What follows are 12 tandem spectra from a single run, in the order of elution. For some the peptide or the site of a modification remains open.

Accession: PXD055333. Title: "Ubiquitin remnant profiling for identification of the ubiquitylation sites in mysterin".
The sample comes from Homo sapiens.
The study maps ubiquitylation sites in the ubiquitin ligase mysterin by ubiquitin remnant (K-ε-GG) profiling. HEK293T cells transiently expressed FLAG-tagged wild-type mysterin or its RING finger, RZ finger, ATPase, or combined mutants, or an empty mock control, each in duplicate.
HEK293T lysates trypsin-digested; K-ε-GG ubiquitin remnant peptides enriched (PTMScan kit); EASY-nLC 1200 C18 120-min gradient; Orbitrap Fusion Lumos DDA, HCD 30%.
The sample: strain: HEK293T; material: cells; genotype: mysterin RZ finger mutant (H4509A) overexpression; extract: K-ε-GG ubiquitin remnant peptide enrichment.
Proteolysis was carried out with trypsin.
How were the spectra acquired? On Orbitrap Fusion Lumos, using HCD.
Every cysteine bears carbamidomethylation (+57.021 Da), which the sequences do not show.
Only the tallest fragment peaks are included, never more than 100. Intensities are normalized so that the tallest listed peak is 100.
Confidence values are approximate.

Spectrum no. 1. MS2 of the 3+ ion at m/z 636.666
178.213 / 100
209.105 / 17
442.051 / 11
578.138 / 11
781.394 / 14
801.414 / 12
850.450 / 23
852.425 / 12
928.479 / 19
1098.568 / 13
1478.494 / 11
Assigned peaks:
- 928.48: y7
- 1098.57: y9 +AV
- 850.45: y15++
- 209.11: b2 +HA
Best hit: HAVSEGTKAVTK(gg)YTSSK, 0.55; alternatively none of these, 0.45

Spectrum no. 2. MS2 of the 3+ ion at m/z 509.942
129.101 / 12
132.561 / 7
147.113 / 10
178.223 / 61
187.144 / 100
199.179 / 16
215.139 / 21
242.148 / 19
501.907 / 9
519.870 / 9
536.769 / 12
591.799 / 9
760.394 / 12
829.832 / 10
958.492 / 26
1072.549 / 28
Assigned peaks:
- 147.11: y1 +K
- 760.39: y5
- 958.49: y7 +PT
- 536.77: y8++ +N
- 215.14: b2 +TI
- 129.10: y1-H2O
- 591.80: y9-H2O++
- 187.14: a2
- 242.15: IQ internal
Best hit: TIIQNPTDQQK(gg)K, 0.90
Formula: C64H110N20O23 | Share of listed intensity explained: 61% | Protein: Proliferation-associated protein 2G4 (PA2G4, Q9UQ80)

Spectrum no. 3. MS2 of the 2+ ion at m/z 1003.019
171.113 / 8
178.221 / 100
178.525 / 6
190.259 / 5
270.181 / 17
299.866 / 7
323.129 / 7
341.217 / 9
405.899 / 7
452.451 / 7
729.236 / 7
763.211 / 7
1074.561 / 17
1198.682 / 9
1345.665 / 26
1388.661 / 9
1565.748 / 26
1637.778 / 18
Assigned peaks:
- 1345.67: y12
- 1565.75: y14 +GY
- 171.11: b2 +VA
- 270.18: b3 +V
- 341.22: AVVA internal
Best hit: VAVVAGYGDVGK(gg)GCAQALR, 0.90
Formula: C85H141N27O27S | Share of listed intensity explained: 30% | Protein: Adenosylhomocysteinase (AHCY, P23526)

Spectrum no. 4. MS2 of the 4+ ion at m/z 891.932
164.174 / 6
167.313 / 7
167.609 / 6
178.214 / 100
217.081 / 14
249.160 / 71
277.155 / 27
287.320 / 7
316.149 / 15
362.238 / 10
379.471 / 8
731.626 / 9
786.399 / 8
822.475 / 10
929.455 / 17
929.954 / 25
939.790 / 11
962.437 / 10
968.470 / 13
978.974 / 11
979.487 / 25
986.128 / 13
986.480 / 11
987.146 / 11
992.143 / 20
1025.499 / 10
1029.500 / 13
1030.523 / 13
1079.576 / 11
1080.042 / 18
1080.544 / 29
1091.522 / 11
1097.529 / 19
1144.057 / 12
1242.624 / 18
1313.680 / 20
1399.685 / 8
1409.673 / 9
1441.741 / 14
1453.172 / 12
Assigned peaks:
- 362.24: y3 +SKK
- 822.48: y7
- 1079.58: y9 +QE
- 1242.62: y10 +Y
- 1313.68: y11 +A
- 1441.74: y12 +Q
- 929.46: y16++
- 978.97: y17++ +V
- 1029.50: y18++ +T
- 1080.04: y19++ +T
- 1144.06: y20++ +Q
- 277.16: b2 +YL
- 1399.69: y24-NH3++
- 249.16: a2
- 316.15: SEV internal
- 929.95: y16++ iso1
- 1080.54: y19++ iso1
Best hit: YLSEVASGDNK(gg)QTTVSNSQQAYQEAFEISKK, 0.90
Formula: C152H238N42O57 | Share of listed intensity explained: 49% | Protein: 14-3-3 protein beta/alpha (YWHAB, P31946)

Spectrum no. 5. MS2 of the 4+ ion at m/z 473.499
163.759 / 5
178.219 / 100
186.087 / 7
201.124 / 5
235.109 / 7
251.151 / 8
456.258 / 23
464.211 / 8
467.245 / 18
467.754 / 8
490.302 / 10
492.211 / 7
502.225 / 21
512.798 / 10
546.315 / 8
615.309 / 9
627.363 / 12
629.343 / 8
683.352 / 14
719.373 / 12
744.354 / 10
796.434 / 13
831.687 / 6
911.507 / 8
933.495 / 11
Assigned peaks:
- 490.30: y3 +K(gg)TK
- 627.36: y4 +H
- 911.51: y7 +GQV
- 456.26: y7++
- 512.80: y8++ +I
- 492.21: b5
Best hit: TGEGFIDFIGQVHK(gg)TK, 0.85; alternatively none of these, 0.15
Formula: C85H131N23O26 | Share of listed intensity explained: 20% | Protein: Receptor-type tyrosine-protein phosphatase F (PTPRF, P10586)

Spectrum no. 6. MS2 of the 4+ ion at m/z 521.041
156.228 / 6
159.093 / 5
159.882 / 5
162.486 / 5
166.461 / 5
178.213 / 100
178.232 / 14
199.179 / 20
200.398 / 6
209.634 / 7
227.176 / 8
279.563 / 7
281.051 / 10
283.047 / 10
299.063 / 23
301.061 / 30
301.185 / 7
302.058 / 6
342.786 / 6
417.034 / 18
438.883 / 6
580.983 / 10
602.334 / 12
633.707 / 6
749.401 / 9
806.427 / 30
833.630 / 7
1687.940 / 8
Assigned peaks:
- 301.19: y3 +GPK
- 602.33: y6 +GMI
- 749.40: y7 +F
- 806.43: y8 +G
- 227.18: b2 +LL
- 199.18: a2
Best hit: LLLMHPNLTK(gg)GFGMIGPK, 0.90
Formula: C95H157N25O23S2 | Share of listed intensity explained: 22% | Protein: Transmembrane protein 214 (TMEM214, Q6NUQ4)

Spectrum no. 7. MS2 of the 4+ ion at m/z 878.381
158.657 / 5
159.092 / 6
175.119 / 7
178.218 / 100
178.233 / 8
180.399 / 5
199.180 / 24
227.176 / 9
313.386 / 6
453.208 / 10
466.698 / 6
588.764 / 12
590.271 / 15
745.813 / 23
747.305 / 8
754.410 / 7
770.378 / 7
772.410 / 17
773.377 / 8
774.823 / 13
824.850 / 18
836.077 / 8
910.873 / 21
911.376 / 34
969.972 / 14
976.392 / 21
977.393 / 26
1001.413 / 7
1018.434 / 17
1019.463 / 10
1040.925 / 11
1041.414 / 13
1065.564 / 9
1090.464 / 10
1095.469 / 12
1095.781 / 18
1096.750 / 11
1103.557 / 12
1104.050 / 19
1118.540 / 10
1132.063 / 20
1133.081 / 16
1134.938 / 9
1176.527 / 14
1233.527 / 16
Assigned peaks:
- 175.12: y1 +R
- 453.21: y3 +YD
- 590.27: y4 +H
- 1176.53: y9
- 588.76: y9++
- 1233.53: y10 +G
- 745.81: y12++ +PC
- 824.85: y14++ +TG
- 910.87: y16++ +GD
- 976.39: y17++ +M
- 1040.93: y18++ +E
- 1095.47: y27+++
- 227.18: b2 +IL
- 199.18: a2
- 159.09: Imm-W
- 911.38: y16++ iso1
Best hit: ILPGNMK(gg)DNFWEMGDTGPCGPCSEIHYDR, 0.90
Formula: C149H220N42O49S4 | Share of listed intensity explained: 38% | Protein: Alanine--tRNA ligase, cytoplasmic (AARS1, P49588)

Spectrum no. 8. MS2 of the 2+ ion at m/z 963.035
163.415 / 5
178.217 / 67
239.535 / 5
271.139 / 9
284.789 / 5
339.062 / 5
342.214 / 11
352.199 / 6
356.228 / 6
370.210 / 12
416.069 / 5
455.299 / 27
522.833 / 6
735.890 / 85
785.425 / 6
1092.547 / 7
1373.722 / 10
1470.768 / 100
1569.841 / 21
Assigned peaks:
- 1092.55: y9
- 1373.72: y12 +PAI
- 1470.77: y13 +P
- 735.89: y13++
- 1569.84: y14 +V
- 785.43: y14++
- 356.23: b2 +LK(gg)
- 455.30: b3 +V
- 342.21: K(gg)V internal
Best hit: LK(gg)VPPAINQFTQALDR, 0.90
Formula: C86H141N25O25 | Share of listed intensity explained: 69% | Protein: Large ribosomal subunit protein eL8 (RPL7A, P62424)

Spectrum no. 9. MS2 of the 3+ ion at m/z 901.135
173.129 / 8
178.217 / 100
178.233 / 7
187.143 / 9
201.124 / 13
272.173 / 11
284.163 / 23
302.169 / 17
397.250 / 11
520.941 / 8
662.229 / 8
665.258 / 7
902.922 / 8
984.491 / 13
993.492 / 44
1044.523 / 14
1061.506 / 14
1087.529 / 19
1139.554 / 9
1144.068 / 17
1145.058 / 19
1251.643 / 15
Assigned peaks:
- 993.49: y17++
- 1087.53: y19++ +ST
- 1144.07: y20++ +L
- 201.12: b2 +SI
- 302.17: b3 +T
- 984.49: y17-H2O++
- 284.16: b3-H2O
- 397.25: b4-H2O
- 173.13: a2
Best hit: SITILSTPEGTSAACK(gg)SILEIMHK, 0.55; alternatively none of these, 0.45

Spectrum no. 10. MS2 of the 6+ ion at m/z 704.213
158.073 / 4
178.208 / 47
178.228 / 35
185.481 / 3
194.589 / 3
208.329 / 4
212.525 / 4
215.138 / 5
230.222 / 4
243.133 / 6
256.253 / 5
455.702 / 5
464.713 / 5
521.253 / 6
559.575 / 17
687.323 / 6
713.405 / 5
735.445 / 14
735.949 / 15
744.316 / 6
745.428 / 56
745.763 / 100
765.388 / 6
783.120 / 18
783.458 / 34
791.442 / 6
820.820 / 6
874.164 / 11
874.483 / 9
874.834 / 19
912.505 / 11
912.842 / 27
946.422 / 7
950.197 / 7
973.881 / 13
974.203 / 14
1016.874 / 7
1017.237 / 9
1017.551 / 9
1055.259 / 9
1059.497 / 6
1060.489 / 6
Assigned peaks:
- 735.45: y12++
- 745.43: y19+++
- 783.12: y20+++ +L
- 820.82: y21+++ +I
- 874.16: y22+++ +C
- 912.51: y23+++ +D
- 950.20: y24+++ +L
- 973.88: y25+++ +A
- 1016.87: y26+++ +E
- 744.32: b7
- 946.42: b9 +TT
- 1059.50: b10 +L
- 464.71: b9-H2O++
- 521.25: b10-H2O++
- 735.95: y12++ iso1
- 745.76: y19+++ iso1
- 783.46: y20+++ iso1
- 912.84: y23+++ iso1
Best hit: K(gg)DGNASGTTLLEALDCILPPTRPTDKPLRLPLQDVYK, 0.90
Formula: C185H307N51O59S | Share of listed intensity explained: 59%

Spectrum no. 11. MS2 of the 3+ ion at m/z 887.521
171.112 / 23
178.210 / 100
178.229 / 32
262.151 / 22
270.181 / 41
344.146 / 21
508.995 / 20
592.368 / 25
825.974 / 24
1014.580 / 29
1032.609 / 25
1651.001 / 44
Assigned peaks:
- 262.15: y2 +SR
- 1014.58: y8
- 1651.00: y14
- 171.11: b2 +VA
- 270.18: b3 +V
Best hit: VAVLGASGGIGQPLSLLLK(gg)NSPLVSR, 0.60; alternatively none of these, 0.40

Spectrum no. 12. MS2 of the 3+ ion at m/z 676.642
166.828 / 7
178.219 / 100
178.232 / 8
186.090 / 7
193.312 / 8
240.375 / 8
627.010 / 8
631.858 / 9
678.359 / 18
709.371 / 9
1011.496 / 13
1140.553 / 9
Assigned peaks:
- 678.36: y5
- 1011.50: y8 +DFA
- 1140.55: y9 +E
- 186.09: b2 +GQ
Best hit: GQNDLMGTAEDFADQFLR, 0.60; alternatively none of these, 0.40